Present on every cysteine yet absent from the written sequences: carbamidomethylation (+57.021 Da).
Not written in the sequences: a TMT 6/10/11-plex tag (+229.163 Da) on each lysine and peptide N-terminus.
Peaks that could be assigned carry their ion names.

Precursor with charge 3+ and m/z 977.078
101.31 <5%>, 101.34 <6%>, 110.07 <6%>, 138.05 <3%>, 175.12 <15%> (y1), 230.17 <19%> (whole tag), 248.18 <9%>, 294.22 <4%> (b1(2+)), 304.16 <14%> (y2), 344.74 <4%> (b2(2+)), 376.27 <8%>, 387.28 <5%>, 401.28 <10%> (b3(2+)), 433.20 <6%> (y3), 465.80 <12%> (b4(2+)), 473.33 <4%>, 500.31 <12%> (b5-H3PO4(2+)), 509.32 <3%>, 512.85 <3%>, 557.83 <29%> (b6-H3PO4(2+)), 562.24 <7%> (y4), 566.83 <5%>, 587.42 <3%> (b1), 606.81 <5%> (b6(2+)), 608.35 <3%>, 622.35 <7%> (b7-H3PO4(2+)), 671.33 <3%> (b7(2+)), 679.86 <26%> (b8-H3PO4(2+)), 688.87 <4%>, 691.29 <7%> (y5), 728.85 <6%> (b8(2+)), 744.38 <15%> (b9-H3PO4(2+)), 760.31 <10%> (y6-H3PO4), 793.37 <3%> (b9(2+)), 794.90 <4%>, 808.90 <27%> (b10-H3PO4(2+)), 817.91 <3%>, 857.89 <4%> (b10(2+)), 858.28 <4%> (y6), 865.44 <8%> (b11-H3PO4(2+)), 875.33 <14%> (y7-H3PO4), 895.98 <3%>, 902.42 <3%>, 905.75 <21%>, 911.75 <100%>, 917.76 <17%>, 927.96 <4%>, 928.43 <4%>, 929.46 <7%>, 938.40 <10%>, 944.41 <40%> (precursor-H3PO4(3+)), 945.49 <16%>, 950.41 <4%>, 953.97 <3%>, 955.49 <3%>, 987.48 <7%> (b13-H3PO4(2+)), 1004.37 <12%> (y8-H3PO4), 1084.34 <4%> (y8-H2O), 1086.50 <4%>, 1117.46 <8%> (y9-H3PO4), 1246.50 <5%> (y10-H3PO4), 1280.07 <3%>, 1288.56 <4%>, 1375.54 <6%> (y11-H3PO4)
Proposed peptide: KTIES(ph)DEDEELEDS(ph)EEEER
How sure: high
Formula: C107[13C]8H185N25[15N]2O57P2
Explained intensity: 56%
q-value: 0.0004
Organism: Danio rerio
Observed mass: 2928.212 Da

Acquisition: Species sampled: Danio rerio. Conditions of this sample: material: liver; extract: IMAC phosphopeptide enrichment; tmt mix: wild type and elovl6 knockout livers. Digestion of the proteins employed trypsin. Recorded with HCD fragmentation (instrument: Q Exactive Plus).